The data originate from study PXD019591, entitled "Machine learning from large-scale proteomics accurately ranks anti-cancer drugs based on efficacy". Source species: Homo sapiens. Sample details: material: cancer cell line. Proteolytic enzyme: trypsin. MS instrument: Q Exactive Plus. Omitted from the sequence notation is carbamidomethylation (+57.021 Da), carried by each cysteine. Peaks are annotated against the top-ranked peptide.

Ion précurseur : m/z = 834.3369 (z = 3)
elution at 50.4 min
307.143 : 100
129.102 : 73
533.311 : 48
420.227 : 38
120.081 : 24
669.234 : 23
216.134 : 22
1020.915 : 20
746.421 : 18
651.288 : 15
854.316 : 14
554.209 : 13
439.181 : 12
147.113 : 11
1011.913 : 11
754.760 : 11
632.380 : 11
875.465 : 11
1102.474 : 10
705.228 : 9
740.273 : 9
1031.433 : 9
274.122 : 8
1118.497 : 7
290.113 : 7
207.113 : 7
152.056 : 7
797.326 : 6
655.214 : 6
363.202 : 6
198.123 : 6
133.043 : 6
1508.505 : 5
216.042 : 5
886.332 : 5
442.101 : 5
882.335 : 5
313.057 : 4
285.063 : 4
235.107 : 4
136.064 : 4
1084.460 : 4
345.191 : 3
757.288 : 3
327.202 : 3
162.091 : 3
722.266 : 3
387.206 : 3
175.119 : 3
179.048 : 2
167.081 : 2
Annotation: 147.11 y1 +K, 307.14 y2 +C, 420.23 y3 +I, 533.31 y4 +L, 632.38 y5 +V, 746.42 y6 +N, 875.47 y7 +E, 1118.50 y8 +Y[Phospho], 235.11 b2 +FS, 363.20 b3 +K, 1031.43 b9, 1102.47 b10 +A, 129.10 y1-H2O, 290.11 y2-NH3, 651.29 y10-H3PO4(2+), 1020.92 y17-H3PO4(2+), 345.19 b3-H2O, 1084.46 b10-H2O, 886.33 b15-H3PO4(2+), 207.11 a2, 198.12 SK-H2O internal, 216.13 SK internal, 274.12 IC internal, 327.20 NVL internal, 387.21 LIC internal, 439.18 PPED internal, 554.21 PPEDD internal, 669.23 PPEDDD internal, 120.08 immonium F, 133.04 immonium C(cam), 216.04 immonium Y(ph)
Possible peptides:
* FSKPPEDDDANS[Phospho]Y[Phospho]ENVLICK (0.99)
Modifications: phosphorylation on S12 and phosphorylation on Y13; Molecular formula: C101H155N25O43P2S; Calculated mass: 2499.9907 Da; Share of listed intensity explained: 82%; Cleavages seen: 12 of 19; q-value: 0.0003; Protein: Linker for activation of T-cells family member 2 (LAT2, Q9GZY6); Neutral mass: 2499.989 Da